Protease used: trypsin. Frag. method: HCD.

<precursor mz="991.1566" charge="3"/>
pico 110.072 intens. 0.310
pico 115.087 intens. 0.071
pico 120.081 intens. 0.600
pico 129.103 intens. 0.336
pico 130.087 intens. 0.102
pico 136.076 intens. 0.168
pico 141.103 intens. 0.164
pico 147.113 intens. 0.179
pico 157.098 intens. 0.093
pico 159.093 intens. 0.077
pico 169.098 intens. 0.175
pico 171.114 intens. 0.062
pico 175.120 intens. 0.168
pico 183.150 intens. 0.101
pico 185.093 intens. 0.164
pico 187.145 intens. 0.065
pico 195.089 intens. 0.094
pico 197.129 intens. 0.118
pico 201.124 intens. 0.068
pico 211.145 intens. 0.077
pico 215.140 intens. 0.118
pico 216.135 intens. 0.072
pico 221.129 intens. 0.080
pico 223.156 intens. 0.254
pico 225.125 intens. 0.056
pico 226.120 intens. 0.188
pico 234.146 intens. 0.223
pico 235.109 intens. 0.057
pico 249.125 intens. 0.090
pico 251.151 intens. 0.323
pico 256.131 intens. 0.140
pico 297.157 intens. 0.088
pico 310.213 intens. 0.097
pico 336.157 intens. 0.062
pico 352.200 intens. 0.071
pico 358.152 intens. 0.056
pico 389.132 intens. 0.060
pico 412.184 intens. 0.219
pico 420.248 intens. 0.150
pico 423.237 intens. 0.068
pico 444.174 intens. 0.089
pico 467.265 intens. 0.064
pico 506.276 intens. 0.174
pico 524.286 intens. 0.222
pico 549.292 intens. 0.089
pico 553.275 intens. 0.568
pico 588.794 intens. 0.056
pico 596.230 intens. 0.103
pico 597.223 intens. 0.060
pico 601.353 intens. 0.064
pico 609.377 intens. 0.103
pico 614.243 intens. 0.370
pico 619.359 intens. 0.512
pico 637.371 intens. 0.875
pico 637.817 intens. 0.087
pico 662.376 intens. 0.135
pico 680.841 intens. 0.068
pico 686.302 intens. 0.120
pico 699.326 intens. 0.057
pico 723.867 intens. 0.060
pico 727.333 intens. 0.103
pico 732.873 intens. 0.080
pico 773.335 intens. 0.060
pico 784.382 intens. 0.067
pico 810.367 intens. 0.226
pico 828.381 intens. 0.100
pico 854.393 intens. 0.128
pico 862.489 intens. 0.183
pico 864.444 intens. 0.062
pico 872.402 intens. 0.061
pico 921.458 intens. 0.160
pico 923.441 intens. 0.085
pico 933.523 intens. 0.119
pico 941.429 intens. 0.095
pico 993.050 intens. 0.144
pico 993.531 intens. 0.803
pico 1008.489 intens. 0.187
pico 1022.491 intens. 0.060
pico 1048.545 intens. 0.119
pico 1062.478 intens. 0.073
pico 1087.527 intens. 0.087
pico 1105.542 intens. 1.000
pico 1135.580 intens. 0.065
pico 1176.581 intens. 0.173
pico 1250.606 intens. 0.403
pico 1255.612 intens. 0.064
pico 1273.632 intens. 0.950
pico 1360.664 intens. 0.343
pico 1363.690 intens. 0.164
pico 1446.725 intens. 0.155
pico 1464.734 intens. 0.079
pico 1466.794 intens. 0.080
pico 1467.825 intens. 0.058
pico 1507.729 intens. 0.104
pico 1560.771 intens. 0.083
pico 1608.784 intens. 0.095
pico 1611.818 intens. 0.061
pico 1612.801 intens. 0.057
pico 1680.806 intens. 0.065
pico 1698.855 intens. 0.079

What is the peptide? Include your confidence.
1. HITATLPQADSDITFSPAPSGSDLESVSK, probability 0.99

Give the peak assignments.
m/z 110.072: immonium H
m/z 120.081: immonium F
m/z 129.103: y(1)-H2O
m/z 130.087: y(1)-NH3
m/z 141.103: int. PA-CO
m/z 147.113: y(1)
m/z 157.098: int. SP-CO
m/z 169.098: int. PA
m/z 183.150: int. LP-CO
m/z 185.093: int. SP
m/z 187.145: int. IT-CO
m/z 197.129: int. IT-H2O
m/z 211.145: int. LP
m/z 215.140: int. IT
m/z 216.135: y(2)-H2O
m/z 221.129: int. TF-CO
m/z 223.156: a(2)
m/z 226.120: int. PQ
m/z 234.146: y(2)
m/z 235.109: int. FS
m/z 249.125: int. TF
m/z 251.151: b(2)
m/z 256.131: int. SPA
m/z 297.157: int. PQA
m/z 336.157: int. TFS
m/z 352.200: b(3)
m/z 389.132: int. ADSD
m/z 412.184: int. PQAD
m/z 420.248: y(4)
m/z 423.237: b(4)
m/z 444.174: int. PSGSD
m/z 467.265: b(9)++
m/z 506.276: b(5)-H2O
m/z 524.286: b(5)
m/z 549.292: y(5)
m/z 553.275: y(11)++
m/z 588.794: y(12)++
m/z 609.377: a(6)
m/z 614.243: int. PQADSD
m/z 619.359: b(6)-H2O
m/z 637.371: b(6)
m/z 662.376: y(6)
m/z 680.841: y(14)++
m/z 723.867: b(14)-H2O++
m/z 732.873: b(14)++
m/z 862.489: b(8)
m/z 921.458: y(9)
m/z 933.523: b(9)
m/z 1008.489: y(10)
m/z 1048.545: b(10)
m/z 1087.527: y(11)-H2O
m/z 1105.542: y(11)
m/z 1135.580: b(11)
m/z 1176.581: y(12)
m/z 1250.606: b(12)
m/z 1255.612: y(13)-H2O
m/z 1273.632: y(13)
m/z 1360.664: y(14)
m/z 1363.690: b(13)
m/z 1446.725: b(14)-H2O
m/z 1464.734: b(14)
m/z 1507.729: y(15)
m/z 1608.784: y(16)
m/z 1611.818: b(15)
m/z 1698.855: b(16)